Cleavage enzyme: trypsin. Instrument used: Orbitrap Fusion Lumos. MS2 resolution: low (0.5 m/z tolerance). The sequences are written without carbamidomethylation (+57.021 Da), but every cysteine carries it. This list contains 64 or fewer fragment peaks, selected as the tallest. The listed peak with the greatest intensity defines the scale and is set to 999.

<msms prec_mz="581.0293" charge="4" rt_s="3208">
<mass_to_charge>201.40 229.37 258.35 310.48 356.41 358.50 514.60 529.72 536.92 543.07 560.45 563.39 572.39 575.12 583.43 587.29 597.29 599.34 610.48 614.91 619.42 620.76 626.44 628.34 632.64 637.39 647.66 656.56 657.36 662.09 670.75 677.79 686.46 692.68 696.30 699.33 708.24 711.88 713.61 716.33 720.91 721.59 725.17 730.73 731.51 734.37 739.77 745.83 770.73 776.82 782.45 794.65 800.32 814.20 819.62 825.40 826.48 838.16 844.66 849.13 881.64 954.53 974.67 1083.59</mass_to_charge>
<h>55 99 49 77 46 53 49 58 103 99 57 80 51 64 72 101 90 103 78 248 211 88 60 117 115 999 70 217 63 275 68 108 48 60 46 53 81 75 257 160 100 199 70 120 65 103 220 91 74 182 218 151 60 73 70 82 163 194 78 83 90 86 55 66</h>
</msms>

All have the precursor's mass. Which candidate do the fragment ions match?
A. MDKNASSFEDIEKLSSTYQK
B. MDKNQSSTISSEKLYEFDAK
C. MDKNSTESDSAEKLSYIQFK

Answer: A
Matching the b and y ions to the spectrum gives 20 for A, 3 for B and 6 for C.

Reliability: very strong
Matched peaks:
563.39	b10 2+
626.44	y5
656.56	y11 2+
696.30	y6-NH3
713.61	y6
716.33	b7-H2O
720.91	y12 2+
734.37	b7
794.65	y13 2+
826.48	y7
838.16	y14 2+
881.64	y15 2+
954.53	y8
1083.59	y9